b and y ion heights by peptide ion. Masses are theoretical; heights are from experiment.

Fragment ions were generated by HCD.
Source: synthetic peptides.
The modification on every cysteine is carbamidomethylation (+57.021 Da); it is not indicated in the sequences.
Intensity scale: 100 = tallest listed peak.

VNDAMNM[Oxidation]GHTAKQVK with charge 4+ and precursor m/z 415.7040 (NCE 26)
147.113 8 y1
214.119 18 b2
246.181 4 y2
329.146 17 b3
337.713 4 y6^2
339.183 3 y9^3
374.240 4 y3
377.198 8 y10^3
400.183 24 b4
406.243 5 y7^2
420.878 16 y11^3
434.754 29 y8^2
444.557 10 y12^3
482.899 18 y13^3
502.335 3 y4
508.271 35 y9^2
520.913 11 y14^3
531.223 4 b5
565.293 100 y10^2
573.372 4 y5
630.813 80 y11^2
645.266 3 b6
666.332 50 y12^2
674.420 8 y6
723.845 16 y13^2
811.478 1 y7
868.500 3 y8

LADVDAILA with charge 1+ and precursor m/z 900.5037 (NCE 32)
185.128 16 b2
203.139 6 y2
300.155 100 b3
399.224 31 b4
514.251 48 b5
585.288 96 b6
698.372 28 b7
811.456 2 b8

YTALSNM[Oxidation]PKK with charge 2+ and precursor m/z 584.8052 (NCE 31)
147.113 25 y1
265.118 51 b2
275.208 7 y2
336.155 21 b3
372.261 21 y3
417.231 13 y7^2
452.750 33 y8^2
503.273 46 y9^2
633.339 21 y5
720.371 89 y6
833.455 45 y7
904.492 100 y8
1005.540 21 y9

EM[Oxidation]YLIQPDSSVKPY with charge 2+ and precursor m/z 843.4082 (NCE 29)
277.085 71 b2
279.134 91 y2
407.229 51 y3
440.149 76 b3
506.297 4 y4
553.233 51 b4
593.329 4 y5
666.317 17 b5
680.361 13 y6
794.375 9 b6
795.388 6 y7
892.441 100 y8
1020.500 26 y9
1133.584 33 y10
1246.668 11 y11
1409.731 14 y12

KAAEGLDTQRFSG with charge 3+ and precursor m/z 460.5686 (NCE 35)
163.071 47 y2
200.139 9 b2
229.124 6 b5^2
271.176 15 b3
285.666 1 b6^2
297.653 2 y5^2
310.140 6 y3
348.177 10 y6^2
393.703 3 b8^2
400.219 17 b4
457.241 100 b5
466.241 52 y4
535.783 28 b10^2
570.325 32 b6
594.299 56 y5
609.317 4 b11^2
652.833 2 b12^2
685.352 26 b7
695.347 46 y6
786.399 1 b8
810.374 32 y7